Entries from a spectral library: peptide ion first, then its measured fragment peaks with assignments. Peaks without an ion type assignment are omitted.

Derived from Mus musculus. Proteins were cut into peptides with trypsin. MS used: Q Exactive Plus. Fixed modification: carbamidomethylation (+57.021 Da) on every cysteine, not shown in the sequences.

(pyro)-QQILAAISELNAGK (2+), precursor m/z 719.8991
(240.097 1863) "b2"; (325.188 2244) "a3"; (353.180 10000) "b3"; (389.216 1890) "y4";
(466.264 6802) "b4"; (502.302 1904) "y5"; (537.303 5239) "b5"; (608.345 1830) "b6";
(831.455 1799) "y8"; (902.491 2788) "y9"; (973.529 5464) "y10"
Probability: 0.99

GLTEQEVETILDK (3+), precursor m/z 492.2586
(102.055 4292) "imm E"; (129.102 4188) "y1-H2O"; (130.086 1486) "y1-NH3"; (143.118 10000) "a2";
(147.113 4236) "y1"; (171.113 2645) "b2"; (244.129 904) "y2-H2O"; (262.139 4656) "y2";
(375.225 7016) "y3"; (383.191 883) "b4-H2O"; (640.291 1306) "b6-H2O"; (700.387 1454) "y6-H2O";
(718.394 3660) "y6"; (817.465 1242) "y7"
Probability: 0.99